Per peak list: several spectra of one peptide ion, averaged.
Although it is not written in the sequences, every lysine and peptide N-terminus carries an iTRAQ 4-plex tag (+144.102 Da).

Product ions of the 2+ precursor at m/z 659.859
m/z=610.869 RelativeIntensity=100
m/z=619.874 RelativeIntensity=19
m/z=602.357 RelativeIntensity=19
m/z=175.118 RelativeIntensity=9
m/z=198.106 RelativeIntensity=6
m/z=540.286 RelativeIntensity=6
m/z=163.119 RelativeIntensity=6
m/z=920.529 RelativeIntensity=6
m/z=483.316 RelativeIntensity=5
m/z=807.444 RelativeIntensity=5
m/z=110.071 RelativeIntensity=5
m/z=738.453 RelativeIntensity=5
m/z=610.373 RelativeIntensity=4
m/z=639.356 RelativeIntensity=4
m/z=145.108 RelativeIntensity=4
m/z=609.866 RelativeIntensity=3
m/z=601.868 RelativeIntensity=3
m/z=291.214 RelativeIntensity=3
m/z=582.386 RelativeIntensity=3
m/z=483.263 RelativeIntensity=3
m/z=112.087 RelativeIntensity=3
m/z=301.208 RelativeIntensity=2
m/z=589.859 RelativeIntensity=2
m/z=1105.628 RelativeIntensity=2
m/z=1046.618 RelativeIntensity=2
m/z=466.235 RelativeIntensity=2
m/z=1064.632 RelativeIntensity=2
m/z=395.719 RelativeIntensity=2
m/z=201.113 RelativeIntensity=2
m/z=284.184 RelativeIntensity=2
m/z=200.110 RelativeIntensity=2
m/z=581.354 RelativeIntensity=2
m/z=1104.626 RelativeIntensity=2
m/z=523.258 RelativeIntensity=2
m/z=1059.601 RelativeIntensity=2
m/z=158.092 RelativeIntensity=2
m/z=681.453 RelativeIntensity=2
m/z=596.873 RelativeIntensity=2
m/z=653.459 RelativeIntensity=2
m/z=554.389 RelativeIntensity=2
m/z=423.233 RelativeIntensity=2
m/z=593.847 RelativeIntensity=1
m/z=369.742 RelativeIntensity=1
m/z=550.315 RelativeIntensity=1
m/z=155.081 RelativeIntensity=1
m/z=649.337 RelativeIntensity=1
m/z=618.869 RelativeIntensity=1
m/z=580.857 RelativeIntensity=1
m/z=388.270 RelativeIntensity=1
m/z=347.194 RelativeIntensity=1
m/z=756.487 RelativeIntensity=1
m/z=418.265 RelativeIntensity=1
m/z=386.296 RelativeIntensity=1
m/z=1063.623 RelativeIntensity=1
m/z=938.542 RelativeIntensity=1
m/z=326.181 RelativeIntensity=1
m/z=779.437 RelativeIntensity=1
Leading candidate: RLS(ph)VVGPPNR [99%]
Bonds covered: 5 of 9
Residues the ladder does not order: L2-V4, P7-N9
Identified fragments:
* 175.118 = y1
* 483.263 = y4
* 540.286 = y5
* 639.356 = y6
* 301.208 = b1
* 779.437 = b5
* 158.092 = y1-NH3
* 466.235 = y4-NH3
* 523.258 = y5-NH3
* 807.444 = y8-H3PO4
* 920.529 = y9-H3PO4
* 483.316 = b3-H3PO4
* 582.386 = b4-H3PO4
* 681.453 = b5-H3PO4
* 369.742 = b6-H3PO4 2+
* 418.265 = b7-H3PO4 2+
* 1046.618 = b9-H3PO4
* 386.296 = a2
* 610.869 = parent-H3PO4 2+
* 155.081 = internal GP
* 112.087 = R-NH3 immonium
* 145.108 = whole tag

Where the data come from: Sample organism: Mus musculus. Fragmented by HCD.